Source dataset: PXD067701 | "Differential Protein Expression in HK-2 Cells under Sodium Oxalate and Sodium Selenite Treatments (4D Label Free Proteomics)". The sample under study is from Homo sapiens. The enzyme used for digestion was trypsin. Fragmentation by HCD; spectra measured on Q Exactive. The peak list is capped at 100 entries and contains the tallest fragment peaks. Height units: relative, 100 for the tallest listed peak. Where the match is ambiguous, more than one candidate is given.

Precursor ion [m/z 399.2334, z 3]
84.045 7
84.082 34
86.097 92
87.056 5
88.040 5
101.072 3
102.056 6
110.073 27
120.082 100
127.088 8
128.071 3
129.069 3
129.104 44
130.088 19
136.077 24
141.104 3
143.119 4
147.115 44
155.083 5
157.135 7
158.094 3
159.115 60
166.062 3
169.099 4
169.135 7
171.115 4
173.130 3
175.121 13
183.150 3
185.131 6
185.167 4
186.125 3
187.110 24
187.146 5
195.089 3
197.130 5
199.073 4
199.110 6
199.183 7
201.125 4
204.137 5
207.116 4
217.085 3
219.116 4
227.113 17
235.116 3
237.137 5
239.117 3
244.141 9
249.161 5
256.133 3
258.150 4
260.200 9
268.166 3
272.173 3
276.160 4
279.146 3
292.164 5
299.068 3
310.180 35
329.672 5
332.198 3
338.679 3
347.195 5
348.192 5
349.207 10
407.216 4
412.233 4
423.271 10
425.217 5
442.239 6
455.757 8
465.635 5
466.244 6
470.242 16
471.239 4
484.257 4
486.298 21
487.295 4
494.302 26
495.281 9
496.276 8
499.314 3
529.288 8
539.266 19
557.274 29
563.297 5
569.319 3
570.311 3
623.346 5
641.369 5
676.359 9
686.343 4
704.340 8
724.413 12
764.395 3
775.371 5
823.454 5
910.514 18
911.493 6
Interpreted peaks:
84.045,imm E-H2O
84.082,imm K-NH3
86.097,imm L/I
102.056,imm E
110.073,imm H
129.104,y1-H2O
130.088,y1-NH3
147.115,y1
159.115,a2
169.099,b2-H2O
187.110,b2
260.200,y2
268.166,b3-H2O
412.233,y7(2+)
425.217,internal-SVTH
455.757,y8(2+)
486.298,y4
496.276,y9-H2O(2+)
623.346,y5
724.413,y6
910.514,y8
Best hit: VSVSVTHPELK (confident)
Formula: C53H90N14O17
Theoretical neutral mass: 1194.6608 Da
Precursor error: +14.6 ppm
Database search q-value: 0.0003
Protein: Endoplasmic reticulum aminopeptidase 1 (ERAP1, Q9NZ08)
Position in protein: 385-395
Measured neutral mass: 1194.678 Da